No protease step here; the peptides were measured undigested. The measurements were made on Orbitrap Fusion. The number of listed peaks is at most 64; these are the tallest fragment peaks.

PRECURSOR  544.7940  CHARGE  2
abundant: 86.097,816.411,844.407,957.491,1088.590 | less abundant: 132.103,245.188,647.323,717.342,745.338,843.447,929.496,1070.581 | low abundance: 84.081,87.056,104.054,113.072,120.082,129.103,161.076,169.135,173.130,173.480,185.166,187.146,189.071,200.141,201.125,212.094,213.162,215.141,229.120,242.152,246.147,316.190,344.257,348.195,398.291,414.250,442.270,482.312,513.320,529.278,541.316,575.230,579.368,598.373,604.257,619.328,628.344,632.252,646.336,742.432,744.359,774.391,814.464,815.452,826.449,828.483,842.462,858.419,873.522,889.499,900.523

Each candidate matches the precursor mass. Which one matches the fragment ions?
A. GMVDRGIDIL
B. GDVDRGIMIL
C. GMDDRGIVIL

GMDDRGIVIL, choice C. The counts of b and y ions that match are 6 for A, 4 for B and 10 for C.

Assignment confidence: very high
Matched peaks:
* 844.41 = b8
* 957.49 = b9
* 1088.59 = precursor
* 86.10 = L/I immonium
* 816.41 = a8
* 745.34 = b7
* 717.34 = a7
* 929.50 = a9
* 245.19 = y2
* 132.10 = y1
* 900.52 = y8
* 632.25 = b6
* 575.23 = b5
* 344.26 = y3
* 104.05 = M immonium
* 161.08 = a2
* 185.17 = int(IV-CO)
* 189.07 = b2
* 213.16 = int(IV)
* 604.26 = a6